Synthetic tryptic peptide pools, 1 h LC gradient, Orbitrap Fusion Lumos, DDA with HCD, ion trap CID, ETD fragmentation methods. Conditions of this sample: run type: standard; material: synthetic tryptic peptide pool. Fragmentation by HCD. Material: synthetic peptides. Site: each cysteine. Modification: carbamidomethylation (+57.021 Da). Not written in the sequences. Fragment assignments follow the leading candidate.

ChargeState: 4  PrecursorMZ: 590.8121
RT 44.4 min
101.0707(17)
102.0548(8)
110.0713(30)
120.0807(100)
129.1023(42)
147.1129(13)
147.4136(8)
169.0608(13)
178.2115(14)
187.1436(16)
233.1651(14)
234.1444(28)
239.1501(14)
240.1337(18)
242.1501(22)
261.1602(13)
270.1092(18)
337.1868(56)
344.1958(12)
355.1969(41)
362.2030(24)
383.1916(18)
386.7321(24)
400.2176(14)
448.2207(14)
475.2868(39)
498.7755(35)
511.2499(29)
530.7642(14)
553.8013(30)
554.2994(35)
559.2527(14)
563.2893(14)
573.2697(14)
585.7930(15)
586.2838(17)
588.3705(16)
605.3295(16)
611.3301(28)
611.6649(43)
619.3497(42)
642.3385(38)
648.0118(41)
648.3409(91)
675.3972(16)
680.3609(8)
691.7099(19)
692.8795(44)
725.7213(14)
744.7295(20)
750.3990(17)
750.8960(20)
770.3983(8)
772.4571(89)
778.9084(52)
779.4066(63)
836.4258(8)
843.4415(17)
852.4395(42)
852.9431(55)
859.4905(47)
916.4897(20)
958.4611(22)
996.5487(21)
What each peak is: 101.0707 -> imm. Q; 102.0548 -> a1+; 110.0713 -> imm. H; 120.0807 -> imm. F; 129.1023 -> y1-H2O+; 147.1129 -> y1+; 169.0608 -> b2-H2O+; 233.1651 -> internal-FL-CO; 234.1444 -> y2+; 242.1501 -> internal-LQ; 261.1602 -> internal-FL; 270.1092 -> b3-H2O+; 344.1958 -> y3-H2O+; 362.2030 -> y3+; 383.1916 -> b4-H2O+; 386.7321 -> y7++; 400.2176 -> internal-GTLQ; 448.2207 -> internal-KFGD; 475.2868 -> y4+; 498.7755 -> y9++; 511.2499 -> b5-H2O+; 553.8013 -> y10-H2O++; 554.2994 -> y10-NH3++; 588.3705 -> y5+; 611.3301 -> y16+++; 611.6649 -> y16+++ isotope; 619.3497 -> y11++; 675.3972 -> y6+; 691.7099 -> y18+++; 692.8795 -> y12++; 750.3990 -> y13++; 750.8960 -> y13++ isotope; 770.3983 -> y14-NH3++; 772.4571 -> y7+; 778.9084 -> y14++; 779.4066 -> y14++ isotope; 852.4395 -> y15++; 852.9431 -> y15++ isotope; 859.4905 -> y8+; 916.4897 -> y16++; 958.4611 -> b9-H2O+; 996.5487 -> y9+
Rank 1: EGTLQKFGDFLQHSPSILQSK
Estimated probability: 99%
Runners-up: none close
Molecular formula: C106H166N28O33
Calculated monoisotopic mass: 2359.2172 Da
Precursor error: +0.9 ppm
Explained intensity: 71%
Backbone bonds with an ion: 16 of 20
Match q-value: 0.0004
Measured neutral mass: 2359.219 Da
Order not fixed by the main ion series: E1-T3, L4-Q5, L11-Q12